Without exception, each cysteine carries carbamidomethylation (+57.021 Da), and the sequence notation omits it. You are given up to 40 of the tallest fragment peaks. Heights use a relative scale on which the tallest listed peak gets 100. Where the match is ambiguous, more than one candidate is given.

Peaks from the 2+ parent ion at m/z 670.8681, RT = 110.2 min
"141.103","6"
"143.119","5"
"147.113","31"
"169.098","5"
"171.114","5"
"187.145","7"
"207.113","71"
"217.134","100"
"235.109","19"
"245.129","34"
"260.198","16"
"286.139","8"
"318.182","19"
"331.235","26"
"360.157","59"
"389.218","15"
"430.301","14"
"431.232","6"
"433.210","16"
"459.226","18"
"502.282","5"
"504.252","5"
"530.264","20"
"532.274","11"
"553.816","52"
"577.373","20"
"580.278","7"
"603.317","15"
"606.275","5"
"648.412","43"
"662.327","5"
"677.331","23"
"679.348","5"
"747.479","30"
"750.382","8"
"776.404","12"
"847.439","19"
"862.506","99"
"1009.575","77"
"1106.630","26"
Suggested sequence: YAPFDVAFVAIK
Conf.: very strong, 99%
Mods: none
Calculated mass: 1339.7176 Da
Mass error: +3.0 ppm
Explained intensity: 88%
Bond coverage: 10 of 11
Measured neutral mass: 1339.722 Da
Residues the ladder does not order: Y1-A2
Peak labels:
"141.103","6" internal AP-CO
"143.119","5" internal VA-CO
"147.113","31" y1
"169.098","5" internal AP
"171.114","5" internal VA
"187.145","7" n/a
"207.113","71" a2
"217.134","100" internal PF-CO
"235.109","19" b2
"245.129","34" internal PF
"260.198","16" y2
"286.139","8" internal DVA
"318.182","19" internal VAF
"331.235","26" y3
"360.157","59" internal PFD
"389.218","15" internal AFVA
"430.301","14" y4
"431.232","6" n/a
"433.210","16" internal FDVA
"459.226","18" internal PFDV
"502.282","5" n/a
"504.252","5" n/a
"530.264","20" internal PFDVA
"532.274","11" n/a
"553.816","52" y10(2+)
"577.373","20" y5
"580.278","7" n/a
"603.317","15" n/a
"606.275","5" n/a
"648.412","43" y6
"662.327","5" n/a
"677.331","23" internal PFDVAF
"679.348","5" n/a
"747.479","30" y7
"750.382","8" n/a
"776.404","12" n/a
"847.439","19" n/a
"862.506","99" y8
"1009.575","77" y9
"1106.630","26" y10

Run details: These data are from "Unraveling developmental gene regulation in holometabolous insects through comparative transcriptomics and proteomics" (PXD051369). The sample was sourced from Bombyx mori. The sample: material: whole animal; time: pupa, day 3 post-pupation; stage: pupa. The proteins had been digested by trypsin. Acquisition details: instrument Orbitrap Exploris 480, fragmentation HCD.